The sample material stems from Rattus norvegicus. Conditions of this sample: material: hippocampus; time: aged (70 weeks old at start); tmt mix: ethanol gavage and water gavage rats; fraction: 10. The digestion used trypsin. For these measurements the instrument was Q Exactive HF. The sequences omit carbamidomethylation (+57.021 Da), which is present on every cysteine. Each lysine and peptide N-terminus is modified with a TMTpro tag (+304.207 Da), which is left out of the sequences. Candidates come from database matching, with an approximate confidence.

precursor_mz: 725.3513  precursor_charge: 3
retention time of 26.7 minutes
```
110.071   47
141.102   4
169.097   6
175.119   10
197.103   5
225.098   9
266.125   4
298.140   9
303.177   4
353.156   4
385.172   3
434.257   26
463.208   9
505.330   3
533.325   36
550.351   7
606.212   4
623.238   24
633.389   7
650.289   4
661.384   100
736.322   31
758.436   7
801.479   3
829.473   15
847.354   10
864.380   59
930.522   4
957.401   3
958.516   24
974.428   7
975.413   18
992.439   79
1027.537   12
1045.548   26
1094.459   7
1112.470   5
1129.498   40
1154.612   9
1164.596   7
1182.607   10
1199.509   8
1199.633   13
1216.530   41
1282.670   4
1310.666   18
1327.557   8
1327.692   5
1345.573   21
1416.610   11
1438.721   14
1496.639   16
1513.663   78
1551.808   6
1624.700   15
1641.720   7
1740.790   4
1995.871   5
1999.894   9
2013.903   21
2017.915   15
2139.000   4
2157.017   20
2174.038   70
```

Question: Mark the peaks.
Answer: 175.119: y(1) | 303.177: y(2) | 463.208: y(3) | 623.238: y(4) | 736.322: y(5) | 864.380: y(6) | 992.439: y(7) | 1129.498: y(8) | 1216.530: y(9) | 1345.573: y(10) | 1416.610: y(11) | 1513.663: y(12) | 1641.720: y(13) | 1740.790: y(14) | 434.257: b(1) | 533.325: b(2) | 661.384: b(3) | 758.436: b(4) | 829.473: b(5) | 958.516: b(6) | 1045.548: b(7) | 1182.607: b(8) | 1310.666: b(9) | 1438.721: b(10) | 1551.808: b(11) | 606.212: y(4)-NH3 | 847.354: y(6)-NH3 | 975.413: y(7)-NH3 | 1112.470: y(8)-NH3 | 1199.509: y(9)-NH3 | 1327.557: y(10)-H2O | 1496.639: y(12)-NH3 | 1624.700: y(13)-NH3 | 1027.537: b(7)-H2O | 1164.596: b(8)-H2O | 505.330: a(2) | 633.389: a(3) | 801.479: a(5) | 930.522: a(6) | 1154.612: a(8) | 1282.670: a(9) | 2174.038: precursor | 141.102: int(PA-CO) | 169.097: int(PA) | 197.103: int(SH-CO) | 225.098: int(SH) | 266.125: int(HQ) | 298.140: int(PAE) | 353.156: int(SHQ) | 385.172: int(PAES) | 650.289: int(PAESHQ) | 110.071: imm(H)

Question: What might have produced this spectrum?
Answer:
1. EVQPAESHQQLCCQR (0.99)

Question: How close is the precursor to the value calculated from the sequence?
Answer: Calculated m/z: 725.3516; error: -0.4 ppm.

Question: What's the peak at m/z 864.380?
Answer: m/z 864.380: y(6), the last 6 residues (QLCCQR), charge 1+.

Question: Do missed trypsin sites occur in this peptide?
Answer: Zero missed sites.